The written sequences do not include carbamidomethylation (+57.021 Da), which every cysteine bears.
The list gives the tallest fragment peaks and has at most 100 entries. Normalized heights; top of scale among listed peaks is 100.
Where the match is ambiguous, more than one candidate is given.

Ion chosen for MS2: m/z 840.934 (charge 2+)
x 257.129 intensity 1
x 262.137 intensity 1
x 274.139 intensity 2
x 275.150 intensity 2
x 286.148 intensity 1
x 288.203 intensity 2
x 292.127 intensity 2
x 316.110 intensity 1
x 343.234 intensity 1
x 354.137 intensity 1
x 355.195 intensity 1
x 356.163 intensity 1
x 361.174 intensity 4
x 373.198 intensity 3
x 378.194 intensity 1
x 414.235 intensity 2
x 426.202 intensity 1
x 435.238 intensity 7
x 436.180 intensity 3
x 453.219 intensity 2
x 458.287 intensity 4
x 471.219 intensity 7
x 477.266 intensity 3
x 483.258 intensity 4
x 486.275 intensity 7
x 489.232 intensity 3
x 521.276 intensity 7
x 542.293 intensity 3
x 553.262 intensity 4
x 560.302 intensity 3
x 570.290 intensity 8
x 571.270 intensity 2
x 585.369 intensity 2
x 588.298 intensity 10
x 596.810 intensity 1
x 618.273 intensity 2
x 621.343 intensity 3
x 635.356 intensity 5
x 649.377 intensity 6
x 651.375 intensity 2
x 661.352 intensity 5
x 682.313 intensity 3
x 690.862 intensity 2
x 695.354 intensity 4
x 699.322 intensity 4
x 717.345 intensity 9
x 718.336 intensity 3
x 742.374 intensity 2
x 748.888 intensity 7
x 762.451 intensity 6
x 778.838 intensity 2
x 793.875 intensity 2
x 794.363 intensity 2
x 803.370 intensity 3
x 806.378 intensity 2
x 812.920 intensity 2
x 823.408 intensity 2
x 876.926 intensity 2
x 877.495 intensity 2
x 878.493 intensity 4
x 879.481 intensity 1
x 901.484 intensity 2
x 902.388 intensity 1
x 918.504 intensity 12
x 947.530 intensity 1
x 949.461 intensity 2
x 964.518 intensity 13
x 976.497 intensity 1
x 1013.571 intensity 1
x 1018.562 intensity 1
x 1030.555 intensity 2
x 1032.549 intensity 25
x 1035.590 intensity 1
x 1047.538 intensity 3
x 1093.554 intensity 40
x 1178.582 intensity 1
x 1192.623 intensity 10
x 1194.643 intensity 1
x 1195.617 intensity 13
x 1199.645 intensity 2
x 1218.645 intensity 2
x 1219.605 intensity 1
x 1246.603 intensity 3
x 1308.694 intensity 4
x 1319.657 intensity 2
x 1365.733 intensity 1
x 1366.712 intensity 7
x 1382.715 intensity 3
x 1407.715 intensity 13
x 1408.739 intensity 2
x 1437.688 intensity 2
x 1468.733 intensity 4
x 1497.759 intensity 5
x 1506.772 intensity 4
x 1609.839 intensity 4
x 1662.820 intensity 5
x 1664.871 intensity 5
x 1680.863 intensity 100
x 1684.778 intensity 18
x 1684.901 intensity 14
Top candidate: SSVSQVESDLK(hib)M(ox)LR, probability 0.90
Mods: hydroxyisobutyrylation on K11 and oxidation on M12; Bond coverage: 11 of 13; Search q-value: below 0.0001; From protein: Cytoskeleton-associated protein 4 (Ckap4, Q8BMK4); Residues whose order the peaks leave open: L13-R14
Fragment annotation: y(8) (1093.554), y(11) (1407.715), y(7) (964.518), b(6) (588.298), y(9) (1192.623), b(7) (717.345), b(6)-H2O (570.290), y(3) (435.238), b(5)-H2O (471.219), y(5) (762.451), y(4) (649.377), y(11)-H2O 2+ (695.354), y(12) (1506.772), b(7)-H2O (699.322), b(4) (361.174), b(11) (1246.603), a(6) (560.302), b(5) (489.232), y(4)-CH4SO (585.369), b(6)-NH3 (571.270), y(6) (877.495), y(2) (288.203), b(3) (274.139), int(VSQV) (414.235), y(9) 2+ (596.810), b(9)-NH3 (902.388)

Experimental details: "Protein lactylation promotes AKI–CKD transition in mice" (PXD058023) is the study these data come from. Taxonomy: Mus musculus. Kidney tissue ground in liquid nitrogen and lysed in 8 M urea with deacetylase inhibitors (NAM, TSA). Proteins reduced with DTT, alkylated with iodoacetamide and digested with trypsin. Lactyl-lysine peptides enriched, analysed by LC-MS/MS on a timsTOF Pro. Conditions of this sample: material: kidney. Digestion enzyme: trypsin. The peptides were measured on timsTOF Pro. Fragments with a clear isotope pattern were recalculated as singly charged ions.